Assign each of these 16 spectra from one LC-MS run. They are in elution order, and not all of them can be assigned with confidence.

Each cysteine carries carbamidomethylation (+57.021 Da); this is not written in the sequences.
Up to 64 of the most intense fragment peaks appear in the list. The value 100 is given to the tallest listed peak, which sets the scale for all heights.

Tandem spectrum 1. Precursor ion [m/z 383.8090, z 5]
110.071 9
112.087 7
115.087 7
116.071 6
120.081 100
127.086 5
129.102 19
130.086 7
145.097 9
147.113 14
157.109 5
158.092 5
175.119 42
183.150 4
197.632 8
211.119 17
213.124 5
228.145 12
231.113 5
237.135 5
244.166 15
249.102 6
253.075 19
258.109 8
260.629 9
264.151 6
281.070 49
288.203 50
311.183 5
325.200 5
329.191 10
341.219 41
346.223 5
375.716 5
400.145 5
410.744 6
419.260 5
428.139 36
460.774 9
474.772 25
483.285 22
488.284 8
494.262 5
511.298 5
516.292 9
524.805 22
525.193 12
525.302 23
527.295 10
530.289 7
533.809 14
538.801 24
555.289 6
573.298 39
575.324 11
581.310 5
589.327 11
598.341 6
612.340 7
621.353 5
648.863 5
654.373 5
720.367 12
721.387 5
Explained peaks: 175.119 = y1+ | 288.203 = y2+ | 329.191 = b3+ | 525.302 = b9++ | 589.327 = b10++ | 720.367 = b12++ | 157.109 = y1-H2O+ | 158.092 = y1-NH3+ | 573.298 = y5-H2O+ | 311.183 = b3-H2O+ | 516.292 = b9-H2O++ | 145.097 = a2+ | 325.200 = int(ARP) | 527.295 = int(LREQ) | 112.087 = R-NH3 immonium | 120.081 = F immonium
Peptide matches: {"TARPPLREQQFN[Deamidated]STIR": "possible, 45%"}

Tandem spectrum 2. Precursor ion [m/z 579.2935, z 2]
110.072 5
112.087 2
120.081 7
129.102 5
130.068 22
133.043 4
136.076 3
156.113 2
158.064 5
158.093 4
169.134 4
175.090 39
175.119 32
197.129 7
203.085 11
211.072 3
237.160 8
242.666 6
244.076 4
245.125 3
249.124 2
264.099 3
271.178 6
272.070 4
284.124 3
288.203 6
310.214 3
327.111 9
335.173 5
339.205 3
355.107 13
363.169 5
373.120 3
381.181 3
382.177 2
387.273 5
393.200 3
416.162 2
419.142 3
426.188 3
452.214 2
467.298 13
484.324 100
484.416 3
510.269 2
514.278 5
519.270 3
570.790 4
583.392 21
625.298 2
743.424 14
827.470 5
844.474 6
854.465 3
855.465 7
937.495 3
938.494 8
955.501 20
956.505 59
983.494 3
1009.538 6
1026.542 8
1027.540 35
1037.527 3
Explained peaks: 175.119 = y1+ | 288.203 = y2+ | 387.273 = y3+ | 484.324 = y4+ | 583.392 = y5+ | 743.424 = y6+ | 844.474 = y7+ | 955.501 = y8+ | 1026.542 = y9+ | 203.085 = b2+ | 158.093 = y1-NH3+ | 271.178 = y2-NH3+ | 467.298 = y4-NH3+ | 937.495 = y8-H2O+ | 175.090 = a2+ | 169.134 = int(VP-CO) | 197.129 = int(VP) | 284.124 = int(AE[Dehydrated]T) | 310.214 = int(PVL) | 355.107 = int(E[Dehydrated]TC-H2O) | 373.120 = int(E[Dehydrated]TC) | 112.087 = R-NH3 immonium | 133.043 = C(cam) immonium
Peptide matches: {"MAE[Dehydrated]TCVPVLR": "probable, 85%"}
Modified residues: dehydration on E3; Calculated monoisotopic mass: 1156.5733 Da

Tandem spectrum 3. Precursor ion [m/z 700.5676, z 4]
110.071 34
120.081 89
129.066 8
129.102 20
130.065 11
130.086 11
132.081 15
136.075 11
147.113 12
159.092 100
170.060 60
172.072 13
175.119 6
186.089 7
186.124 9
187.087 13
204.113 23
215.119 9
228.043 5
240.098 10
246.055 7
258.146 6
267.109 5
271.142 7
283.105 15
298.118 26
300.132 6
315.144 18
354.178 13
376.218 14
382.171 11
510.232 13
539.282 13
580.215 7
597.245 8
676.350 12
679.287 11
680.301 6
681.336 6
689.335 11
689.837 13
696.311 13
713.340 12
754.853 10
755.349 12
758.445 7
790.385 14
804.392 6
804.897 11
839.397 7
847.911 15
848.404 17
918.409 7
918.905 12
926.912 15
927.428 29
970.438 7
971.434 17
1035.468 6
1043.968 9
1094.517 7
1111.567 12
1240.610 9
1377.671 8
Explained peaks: 147.113 = y1+ | 376.218 = y3+ | 539.282 = y4+ | 676.350 = y5+ | 790.385 = y6+ | 927.428 = y7+ | 1111.567 = y9+ | 1240.610 = y10+ | 1377.671 = y11+ | 689.335 = y11++ | 926.912 = y15++ | 970.438 = y16++ | 1043.968 = y17++ | 696.311 = y17+++ | 315.144 = b2+ | 713.340 = b6+ | 129.102 = y1-H2O+ | 130.086 = y1-NH3+ | 258.146 = y2-NH3+ | 1094.517 = y9-NH3+ | 918.409 = y15-NH3++ | 1035.468 = y17-NH3++ | 298.118 = b2-NH3+ | 597.245 = b5-NH3+ | 172.072 = int(GN) | 186.089 = int(QG) | 267.109 = int(HE) | 271.142 = int(GNV) | 300.132 = int(QGN) | 110.071 = H immonium | 120.081 = F immonium | 136.075 = Y immonium | 159.092 = W immonium | 689.837 = y11++ 13C | 918.905 = y15-NH3++ 13C
Peptide matches: {"WQQGNVFSCS[Dehydrated]VM[Oxidation]HEALHNHYTQK": "likely, 80%", "WQQGNVFS[Dehydrated]CSVM[Oxidation]HEALHNHYTQK": "unlikely, 10%"}

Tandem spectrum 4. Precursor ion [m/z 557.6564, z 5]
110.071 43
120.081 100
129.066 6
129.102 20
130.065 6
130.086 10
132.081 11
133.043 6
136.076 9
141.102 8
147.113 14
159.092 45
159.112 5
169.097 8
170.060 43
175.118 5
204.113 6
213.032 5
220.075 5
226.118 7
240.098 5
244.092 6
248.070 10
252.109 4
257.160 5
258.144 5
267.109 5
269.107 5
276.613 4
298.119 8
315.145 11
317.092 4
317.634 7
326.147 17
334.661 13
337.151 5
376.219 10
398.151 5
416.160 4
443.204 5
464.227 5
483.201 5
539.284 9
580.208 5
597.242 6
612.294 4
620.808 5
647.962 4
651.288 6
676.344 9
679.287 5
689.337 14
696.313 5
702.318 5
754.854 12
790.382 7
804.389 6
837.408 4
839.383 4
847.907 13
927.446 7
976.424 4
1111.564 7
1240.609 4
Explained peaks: 147.113 = y1+ | 376.219 = y3+ | 539.284 = y4+ | 676.344 = y5+ | 226.118 = y5+++ | 790.382 = y6+ | 927.446 = y7+ | 464.227 = y7++ | 1111.564 = y9+ | 1240.609 = y10+ | 620.808 = y10++ | 689.337 = y11++ | 754.854 = y12++ | 804.389 = y13++ | 847.907 = y14++ | 647.962 = y16+++ | 315.145 = b2+ | 483.201 = b4+ | 597.242 = b5+ | 696.313 = b6+ | 129.102 = y1-H2O+ | 130.086 = y1-NH3+ | 257.160 = y2-H2O+ | 258.144 = y2-NH3+ | 612.294 = y10-NH3++ | 298.119 = b2-NH3+ | 679.287 = b6-NH3+ | 220.075 = int(SC-CO) | 240.098 = int(QE[Dehydrated]) | 248.070 = int(SC) | 252.109 = int(HN) | 267.109 = int(HE) | 269.107 = int(MH) | 398.151 = int(MHE) | 110.071 = H immonium | 120.081 = F immonium | 133.043 = C(cam) immonium | 136.076 = Y immonium | 159.092 = W immonium
Peptide matches: {"WQE[Dehydrated]GNVFSCSVMHEALHNHYTQK": "probable, 85%"}
Modified residues: dehydration on E3; Calculated monoisotopic mass: 2783.2333 Da

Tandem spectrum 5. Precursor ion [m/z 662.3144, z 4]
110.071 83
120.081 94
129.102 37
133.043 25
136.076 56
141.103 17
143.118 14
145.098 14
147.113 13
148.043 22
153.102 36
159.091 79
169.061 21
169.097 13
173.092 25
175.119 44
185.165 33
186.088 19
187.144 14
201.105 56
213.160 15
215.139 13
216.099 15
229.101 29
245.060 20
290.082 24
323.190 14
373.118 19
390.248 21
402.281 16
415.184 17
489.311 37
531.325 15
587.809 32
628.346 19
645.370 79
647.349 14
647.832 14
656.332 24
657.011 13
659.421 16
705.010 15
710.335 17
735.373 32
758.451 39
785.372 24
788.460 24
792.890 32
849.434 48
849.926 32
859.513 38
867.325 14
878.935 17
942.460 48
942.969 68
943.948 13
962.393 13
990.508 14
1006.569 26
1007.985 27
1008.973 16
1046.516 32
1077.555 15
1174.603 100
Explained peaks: 147.113 = y1+ | 390.248 = y3+ | 489.311 = y4+ | 659.421 = y6+ | 788.460 = y7+ | 990.508 = y9+ | 1077.555 = y10+ | 1174.603 = y11+ | 587.809 = y11++ | 656.332 = y12++ | 735.373 = y14++ | 792.890 = y15++ | 849.434 = y16++ | 942.460 = y17++ | 129.102 = y1-H2O+ | 647.832 = y12-NH3++ | 133.043 = a1+ | 415.184 = int(DEGI) | 110.071 = H immonium | 159.091 = W immonium | 942.969 = y17++ 13C
Peptide matches: {"CNTAAPM[Oxidation]WLN[Deamidated]GTHPSSDEGIVSRK selected as M+1": "probable, 85%"}
Modified residues: oxidation on M7 and deamidation on N10; Calculated monoisotopic mass: 2644.2010 Da

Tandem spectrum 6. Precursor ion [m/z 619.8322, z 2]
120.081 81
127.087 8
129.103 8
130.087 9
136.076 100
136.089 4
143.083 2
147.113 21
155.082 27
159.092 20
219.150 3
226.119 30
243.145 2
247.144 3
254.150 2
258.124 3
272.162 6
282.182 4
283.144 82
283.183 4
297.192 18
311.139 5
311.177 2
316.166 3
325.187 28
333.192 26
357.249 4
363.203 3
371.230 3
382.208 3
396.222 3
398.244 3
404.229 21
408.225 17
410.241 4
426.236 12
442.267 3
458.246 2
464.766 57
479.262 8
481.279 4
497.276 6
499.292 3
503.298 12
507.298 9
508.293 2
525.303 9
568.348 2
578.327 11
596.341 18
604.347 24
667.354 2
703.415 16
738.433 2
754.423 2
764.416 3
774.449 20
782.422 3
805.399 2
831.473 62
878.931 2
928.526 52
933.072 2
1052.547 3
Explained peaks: 147.113 = y1+ | 333.192 = y2+ | 404.229 = y3+ | 503.298 = y4+ | 604.347 = y5+ | 703.415 = y6+ | 774.449 = y7+ | 831.473 = y8+ | 928.526 = y9+ | 464.766 = y9++ | 311.139 = b2+ | 129.103 = y1-H2O+ | 130.087 = y1-NH3+ | 316.166 = y2-NH3+ | 283.144 = a2+ | 127.087 = int(PG-CO) | 155.082 = int(PG) | 226.119 = int(PGA) | 254.150 = int(AVT-H2O) | 258.124 = int(AW) | 272.162 = int(AVT) | 325.187 = int(PGAV) | 371.230 = int(AVTV) | 426.236 = int(PGAVT) | 525.303 = int(PGAVTV) | 120.081 = F immonium | 136.076 = Y immonium | 159.092 = W immonium
Peptide matches: {"FYPGAVTVAWK": "confident, 99%"}
Modified residues: none; Calculated monoisotopic mass: 1237.6495 Da

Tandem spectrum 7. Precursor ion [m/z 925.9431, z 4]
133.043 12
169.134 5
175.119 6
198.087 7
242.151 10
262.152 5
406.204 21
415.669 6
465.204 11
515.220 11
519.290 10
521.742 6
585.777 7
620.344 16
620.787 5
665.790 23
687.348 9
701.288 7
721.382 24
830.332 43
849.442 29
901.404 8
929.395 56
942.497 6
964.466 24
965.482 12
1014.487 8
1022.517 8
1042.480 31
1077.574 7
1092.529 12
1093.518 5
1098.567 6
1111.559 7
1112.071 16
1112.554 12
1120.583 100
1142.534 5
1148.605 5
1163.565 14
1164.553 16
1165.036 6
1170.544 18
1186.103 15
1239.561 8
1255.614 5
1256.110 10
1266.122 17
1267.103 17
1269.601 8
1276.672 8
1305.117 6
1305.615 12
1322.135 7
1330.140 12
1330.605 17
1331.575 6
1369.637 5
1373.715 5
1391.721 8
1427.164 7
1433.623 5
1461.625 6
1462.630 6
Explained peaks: 175.119 = y1+ | 262.152 = y2+ | 406.204 = y4+ | 519.290 = y5+ | 620.344 = y6+ | 721.382 = y7+ | 849.442 = y8+ | 964.466 = y9+ | 1092.529 = y10+ | 1163.565 = y11+ | 1276.672 = y12+ | 1373.715 = y13+ | 687.348 = y13++ | 942.497 = y18++ | 1022.517 = y19++ | 1120.583 = y21++ | 1186.103 = y22++ | 1266.122 = y23++ | 1330.140 = y24++ | 515.220 = b4+ | 701.288 = b6+ | 830.332 = b7+ | 415.669 = b7++ | 929.395 = b8+ | 465.204 = b8++ | 1042.480 = b9+ | 521.742 = b9++ | 1170.544 = b10+ | 585.777 = b10++ | 665.790 = b11++ | 1461.625 = b12+ | 1164.553 = b20++ | 1269.601 = b22++ | 1305.117 = b23++ | 1111.559 = y21-H2O++ | 1112.071 = y21-NH3++ | 901.404 = a8+ | 1014.487 = a9+ | 1433.623 = a12+ | 242.151 = int(LQ) | 133.043 = C(cam) immonium | 1305.615 = b23++ 13C | 1462.630 = b12+ 13C
Peptide matches: {"DRQDGEEVLQCMPVCGRPVTPIAQN[Deamidated]QTTLGSSR": "probable, 90%", "DRQDGEEVLQCMPVCGRPVTPIAQ[Deamidated]NQTTLGSSR": "unlikely, 5%"}
Modified residues: deamidation on N25; Calculated monoisotopic mass: 3699.7403 Da

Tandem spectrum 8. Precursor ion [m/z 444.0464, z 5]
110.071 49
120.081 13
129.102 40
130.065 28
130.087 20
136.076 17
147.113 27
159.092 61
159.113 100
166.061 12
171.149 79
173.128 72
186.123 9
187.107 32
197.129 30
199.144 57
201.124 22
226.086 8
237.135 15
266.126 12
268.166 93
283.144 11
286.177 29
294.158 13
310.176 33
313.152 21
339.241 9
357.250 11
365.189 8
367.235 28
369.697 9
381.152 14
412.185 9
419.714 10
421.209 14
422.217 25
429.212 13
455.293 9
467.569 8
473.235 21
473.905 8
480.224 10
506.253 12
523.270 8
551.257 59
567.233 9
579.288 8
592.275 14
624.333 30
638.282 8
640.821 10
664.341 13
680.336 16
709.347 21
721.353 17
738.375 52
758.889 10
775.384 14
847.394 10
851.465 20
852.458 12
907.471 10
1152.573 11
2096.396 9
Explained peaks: 147.113 = y1+ | 310.176 = y2+ | 624.333 = y5+ | 738.375 = y6+ | 369.697 = y6++ | 851.465 = y7+ | 1152.573 = y9+ | 640.821 = y10++ | 709.347 = y11++ | 473.235 = y11+++ | 758.889 = y12++ | 506.253 = y12+++ | 199.144 = b2+ | 286.177 = b3+ | 129.102 = y1-H2O+ | 130.087 = y1-NH3+ | 421.209 = y3-H2O+ | 721.353 = y6-NH3+ | 268.166 = b3-H2O+ | 367.235 = b4-H2O+ | 171.149 = a2+ | 159.113 = int(VS-CO) | 173.128 = int(TV-CO) | 186.123 = int(GK) | 187.107 = int(VS) | 201.124 = int(TV) | 237.135 = int(VH) | 266.126 = int(HQ) | 381.152 = int(HQD) | 429.212 = int(NGKE) | 480.224 = int(VHQD) | 567.233 = int(HQDW) | 110.071 = H immonium | 136.076 = Y immonium | 159.092 = W immonium
Peptide matches: {"VVSVLTVVHQDWLNGKEYK selected as M+2": "confident, 99%"}
Modified residues: none; Calculated monoisotopic mass: 2213.1845 Da

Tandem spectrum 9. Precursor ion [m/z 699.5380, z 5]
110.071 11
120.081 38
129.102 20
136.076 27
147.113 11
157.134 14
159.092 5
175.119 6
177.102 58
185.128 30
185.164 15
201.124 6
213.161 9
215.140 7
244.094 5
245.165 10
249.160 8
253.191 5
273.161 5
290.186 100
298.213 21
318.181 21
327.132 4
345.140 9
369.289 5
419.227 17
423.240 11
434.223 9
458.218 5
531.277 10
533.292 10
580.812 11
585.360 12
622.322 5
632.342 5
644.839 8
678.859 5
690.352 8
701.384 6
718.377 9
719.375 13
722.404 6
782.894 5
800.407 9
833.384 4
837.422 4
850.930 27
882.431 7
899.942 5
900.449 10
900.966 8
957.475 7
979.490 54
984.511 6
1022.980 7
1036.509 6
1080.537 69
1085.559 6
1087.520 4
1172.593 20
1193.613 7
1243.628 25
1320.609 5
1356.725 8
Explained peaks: 175.119 = y1+ | 632.342 = y5+ | 423.240 = y7++ | 531.277 = y9++ | 580.812 = y10++ | 644.839 = y11++ | 718.377 = y12++ | 782.894 = y13++ | 899.942 = y15++ | 957.475 = y16++ | 1022.980 = y17++ | 690.352 = b5+ | 1320.609 = b11+ | 249.160 = a2+ | 110.071 = H immonium | 120.081 = F immonium | 136.076 = Y immonium | 900.449 = y15++ 13C
Peptide matches: {"IYYIHTADDEVKMDSFEFQVTDGRNPVFR selected as M+1": "probable, 90%"}
Modified residues: none; Calculated monoisotopic mass: 3491.6456 Da

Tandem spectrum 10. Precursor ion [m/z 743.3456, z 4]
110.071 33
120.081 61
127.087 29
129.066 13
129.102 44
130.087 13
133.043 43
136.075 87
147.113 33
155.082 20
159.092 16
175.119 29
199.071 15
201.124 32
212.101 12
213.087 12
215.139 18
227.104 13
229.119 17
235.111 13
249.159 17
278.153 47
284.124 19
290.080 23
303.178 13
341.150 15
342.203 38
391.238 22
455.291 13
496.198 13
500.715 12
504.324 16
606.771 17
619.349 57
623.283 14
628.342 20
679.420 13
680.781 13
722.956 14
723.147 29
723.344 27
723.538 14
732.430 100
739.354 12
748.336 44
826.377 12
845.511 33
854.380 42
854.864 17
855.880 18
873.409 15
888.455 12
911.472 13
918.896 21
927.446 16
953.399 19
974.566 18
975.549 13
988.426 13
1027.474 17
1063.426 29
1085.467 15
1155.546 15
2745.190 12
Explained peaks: 147.113 = y1+ | 278.153 = y2+ | 391.238 = y3+ | 504.324 = y4+ | 619.349 = y5+ | 732.430 = y6+ | 845.511 = y7+ | 974.566 = y8+ | 155.082 = b2+ | 284.124 = b3+ | 341.150 = b4+ | 623.283 = b7+ | 1027.474 = b11+ | 606.771 = b13++ | 748.336 = b16++ | 854.380 = b18++ | 918.896 = b19++ | 1063.426 = b21++ | 129.102 = y1-H2O+ | 130.087 = y1-NH3+ | 127.087 = a2+ | 201.124 = int(LD-CO) | 213.087 = int(PD) | 227.104 = int(PE) | 229.119 = int(LD) | 290.080 = int(EC) | 342.203 = int(ILD) | 455.291 = int(ILDI) | 110.071 = H immonium | 133.043 = C(cam) immonium
Peptide matches: {"GPEGPQGPP[Oxidation]GHQGP[Oxidation]P[Oxidation]GPDECEILDIIMK": "possible, 55%", "GPEGPQGPP[Oxidation]GHQGPP[Oxidation]GP[Oxidation]DECEILDIIMK": "unlikely, 10%"}

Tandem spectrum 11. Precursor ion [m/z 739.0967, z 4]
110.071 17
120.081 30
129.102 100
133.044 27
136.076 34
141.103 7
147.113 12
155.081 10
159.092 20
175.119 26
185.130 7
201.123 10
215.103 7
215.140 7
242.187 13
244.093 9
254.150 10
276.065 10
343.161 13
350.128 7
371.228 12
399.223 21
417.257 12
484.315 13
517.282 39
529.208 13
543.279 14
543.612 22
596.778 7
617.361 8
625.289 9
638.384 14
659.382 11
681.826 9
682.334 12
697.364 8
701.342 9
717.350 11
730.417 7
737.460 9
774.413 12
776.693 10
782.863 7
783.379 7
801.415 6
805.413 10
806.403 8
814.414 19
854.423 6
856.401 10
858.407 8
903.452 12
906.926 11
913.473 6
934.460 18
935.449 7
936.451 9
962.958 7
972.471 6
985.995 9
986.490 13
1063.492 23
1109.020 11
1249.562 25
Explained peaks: 147.113 = y1+ | 517.282 = y4+ | 805.413 = y6+ | 934.460 = y7+ | 1063.492 = y8+ | 1249.562 = y9+ | 625.289 = y9++ | 681.826 = y10++ | 717.350 = y11++ | 782.863 = y12++ | 856.401 = y13++ | 906.926 = y14++ | 242.187 = b2+ | 371.228 = b3+ | 484.315 = b4+ | 638.384 = b6+ | 737.460 = b7+ | 129.102 = y1-H2O+ | 254.150 = int(PGV) | 529.208 = int(PGVCN[Deamidated]) | 133.044 = C(cam) immonium | 159.092 = W immonium | 682.334 = y10++ 13C
Peptide matches: {"LKELPGVCN[Deamidated]ETM[Oxidation]MALWEECKPCLK": "probable, 85%"}
Modified residues: deamidation on N9 and oxidation on M12; Calculated monoisotopic mass: 2952.3564 Da

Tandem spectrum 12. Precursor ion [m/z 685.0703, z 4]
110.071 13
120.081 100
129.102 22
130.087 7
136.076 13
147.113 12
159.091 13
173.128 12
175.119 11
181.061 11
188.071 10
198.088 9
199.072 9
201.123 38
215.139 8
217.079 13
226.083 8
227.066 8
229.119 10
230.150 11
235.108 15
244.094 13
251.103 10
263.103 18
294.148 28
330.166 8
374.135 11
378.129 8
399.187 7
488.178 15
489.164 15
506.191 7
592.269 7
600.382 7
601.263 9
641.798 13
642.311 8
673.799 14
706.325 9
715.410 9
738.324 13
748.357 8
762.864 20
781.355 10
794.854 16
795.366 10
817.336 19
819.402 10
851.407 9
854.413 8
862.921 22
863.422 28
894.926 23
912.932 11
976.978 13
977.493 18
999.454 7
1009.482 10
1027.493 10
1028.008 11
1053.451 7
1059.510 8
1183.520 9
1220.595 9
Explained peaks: 147.113 = y1+ | 294.148 = y2+ | 1053.451 = y9+ | 673.799 = y11++ | 738.324 = y12++ | 794.854 = y13++ | 851.407 = y14++ | 894.926 = y15++ | 1059.510 = y18++ | 244.094 = b2+ | 506.191 = b4+ | 129.102 = y1-H2O+ | 130.087 = y1-NH3+ | 230.150 = y2-CH4SO+ | 706.325 = y12-CH4SO++ | 762.864 = y13-CH4SO++ | 862.921 = y15-CH4SO++ | 226.083 = b2-H2O+ | 227.066 = b2-NH3+ | 374.135 = b3-NH3+ | 488.178 = b4-H2O+ | 489.164 = b4-NH3+ | 601.263 = b5-H2O+ | 817.336 = b7-H2O+ | 173.128 = int(IS-CO) | 201.123 = int(IS) | 215.139 = int(IT) | 229.119 = int(N[Deamidated]I) | 235.108 = int(DF-CO) | 263.103 = int(DF) | 330.166 = int(N[Deamidated]IT) | 378.129 = int(DFN[Deamidated]) | 110.071 = H immonium | 120.081 = F immonium | 863.422 = y15-CH4SO++ 13C
Peptide matches: {"QDFN[Deamidated]ITDISLLEHRLECGANDM[Oxidation]K selected as M+1": "probable, 90%"}
Modified residues: deamidation on N4 and oxidation on M22; Calculated monoisotopic mass: 2735.2531 Da

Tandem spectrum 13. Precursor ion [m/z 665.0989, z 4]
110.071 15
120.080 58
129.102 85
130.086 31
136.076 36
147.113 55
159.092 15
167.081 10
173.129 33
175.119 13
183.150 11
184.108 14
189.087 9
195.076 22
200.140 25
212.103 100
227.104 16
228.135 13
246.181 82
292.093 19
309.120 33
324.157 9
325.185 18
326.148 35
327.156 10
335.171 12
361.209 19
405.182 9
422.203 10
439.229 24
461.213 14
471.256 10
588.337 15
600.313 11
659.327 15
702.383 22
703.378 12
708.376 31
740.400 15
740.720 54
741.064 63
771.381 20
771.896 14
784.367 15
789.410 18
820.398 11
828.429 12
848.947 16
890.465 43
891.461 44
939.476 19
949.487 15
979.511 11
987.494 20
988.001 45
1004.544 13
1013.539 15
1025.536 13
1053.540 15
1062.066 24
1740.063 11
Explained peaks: 147.113 = y1+ | 246.181 = y2+ | 361.209 = y3+ | 588.337 = y5+ | 702.383 = y6+ | 789.410 = y7+ | 890.465 = y8+ | 740.400 = y20+++ | 212.103 = b2+ | 326.148 = b3+ | 439.229 = b4+ | 784.367 = b7+ | 771.381 = b14++ | 129.102 = y1-H2O+ | 130.086 = y1-NH3+ | 195.076 = b2-NH3+ | 309.120 = b3-NH3+ | 422.203 = b4-NH3+ | 184.108 = a2+ | 325.185 = int(PNL) | 891.461 = y8+ 13C
Peptide matches: {"NPNLPPETVDSLKNILTSNNIDVK with a sodium ion in place of a proton (+21.982 Da); the site is not settled": "probable, 90%"}

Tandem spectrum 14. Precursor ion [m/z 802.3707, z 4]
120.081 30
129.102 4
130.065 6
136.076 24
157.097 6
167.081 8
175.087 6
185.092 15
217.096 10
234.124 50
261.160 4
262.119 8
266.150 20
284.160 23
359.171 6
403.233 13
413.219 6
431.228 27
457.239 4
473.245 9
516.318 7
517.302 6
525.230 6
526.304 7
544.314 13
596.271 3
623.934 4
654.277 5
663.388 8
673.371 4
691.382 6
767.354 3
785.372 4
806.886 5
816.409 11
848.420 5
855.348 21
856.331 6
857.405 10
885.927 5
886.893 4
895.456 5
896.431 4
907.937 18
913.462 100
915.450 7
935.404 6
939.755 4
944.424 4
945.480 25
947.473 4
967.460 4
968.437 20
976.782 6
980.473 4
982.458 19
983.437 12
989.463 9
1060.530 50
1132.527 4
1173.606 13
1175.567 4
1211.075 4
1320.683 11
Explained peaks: none
Peptide matches: no peptide assigned

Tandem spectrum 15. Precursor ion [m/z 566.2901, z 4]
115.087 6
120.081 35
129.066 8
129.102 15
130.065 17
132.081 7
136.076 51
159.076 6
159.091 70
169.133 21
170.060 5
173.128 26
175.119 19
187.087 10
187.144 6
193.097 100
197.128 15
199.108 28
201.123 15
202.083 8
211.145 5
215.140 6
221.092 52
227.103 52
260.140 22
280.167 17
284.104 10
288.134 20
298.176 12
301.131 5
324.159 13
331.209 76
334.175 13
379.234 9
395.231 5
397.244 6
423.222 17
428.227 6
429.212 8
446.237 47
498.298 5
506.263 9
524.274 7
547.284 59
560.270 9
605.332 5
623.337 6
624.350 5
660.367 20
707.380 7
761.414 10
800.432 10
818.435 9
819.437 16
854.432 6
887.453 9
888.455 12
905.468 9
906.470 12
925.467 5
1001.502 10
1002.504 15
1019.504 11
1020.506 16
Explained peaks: 175.119 = y1+ | 331.209 = y3+ | 446.237 = y4+ | 547.284 = y5+ | 660.367 = y6+ | 761.414 = y7+ | 818.435 = y8+ | 905.468 = y9+ | 1019.504 = y10+ | 221.092 = b2+ | 334.175 = b3+ | 560.270 = b5+ | 428.227 = y4-H2O+ | 429.212 = y4-NH3+ | 800.432 = y8-H2O+ | 887.453 = y9-H2O+ | 1001.502 = y10-H2O+ | 193.097 = a2+ | 159.076 = int(GT) | 169.133 = int(PV-CO) | 173.128 = int(VT-CO) | 187.144 = int(TL-CO) | 197.128 = int(PV) | 199.108 = int(PE-CO) | 201.123 = int(VT) | 202.083 = int(NS) | 211.145 = int(LP) | 215.140 = int(TL) | 227.103 = int(PE) | 260.140 = int(TW-CO) | 280.167 = int(PVT-H2O) | 288.134 = int(TW) | 298.176 = int(PVT) | 301.131 = int(WN) | 397.244 = int(PVTV) | 423.222 = int(PEPV) | 524.274 = int(PEPVT) | 623.337 = int(PEPVTV) | 136.076 = Y immonium | 159.091 = W immonium
Peptide matches: {"GYLPEPVTVTWNSGTLTN[Deamidated]GVR": "confident, 99%"}
Modified residues: deamidation on N18; Calculated monoisotopic mass: 2261.1328 Da

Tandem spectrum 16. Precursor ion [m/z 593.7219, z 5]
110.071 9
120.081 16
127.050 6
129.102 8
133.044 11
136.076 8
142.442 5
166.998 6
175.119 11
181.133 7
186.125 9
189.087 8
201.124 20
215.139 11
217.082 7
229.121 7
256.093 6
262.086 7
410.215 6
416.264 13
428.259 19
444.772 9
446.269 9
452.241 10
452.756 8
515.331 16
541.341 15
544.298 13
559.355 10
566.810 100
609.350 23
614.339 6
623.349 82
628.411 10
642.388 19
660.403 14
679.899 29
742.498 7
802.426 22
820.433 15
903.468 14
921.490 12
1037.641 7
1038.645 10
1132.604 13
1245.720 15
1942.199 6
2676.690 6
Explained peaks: 175.119 = y1+ | 446.269 = y4+ | 559.355 = y5+ | 660.403 = y6+ | 820.433 = y7+ | 921.490 = y8+ | 201.124 = b2+ | 444.772 = b8++ | 1132.604 = b10+ | 566.810 = b10++ | 623.349 = b11++ | 679.899 = b12++ | 428.259 = y4-H2O+ | 541.341 = y5-H2O+ | 642.388 = y6-H2O+ | 802.426 = y7-H2O+ | 903.468 = y8-H2O+ | 452.241 = y8-H2O++ | 614.339 = b11-H2O++ | 189.087 = int(SE-CO) | 215.139 = int(LT) | 217.082 = int(SE) | 262.086 = int(TC) | 110.071 = H immonium | 133.044 = C(cam) immonium
Peptide matches: {"LSLHRPALEDLLLGSEAN[Deamidated]LTCTLTGLR": "probable, 90%"}
Modified residues: deamidation on N18; Calculated monoisotopic mass: 2963.5750 Da

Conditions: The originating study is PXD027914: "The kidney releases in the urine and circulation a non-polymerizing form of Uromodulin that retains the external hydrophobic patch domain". Organism(s): Homo sapiens. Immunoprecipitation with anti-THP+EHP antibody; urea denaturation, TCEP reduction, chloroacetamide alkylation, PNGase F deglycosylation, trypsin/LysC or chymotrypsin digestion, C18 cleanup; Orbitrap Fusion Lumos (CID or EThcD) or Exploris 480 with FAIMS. Recorded for this sample: material: urine; method: Orbitrap Exploris 480, FAIMS 3 compensation voltages, 180 min gradient. The proteins had been digested by trypsin. Fragmentation was done with HCD.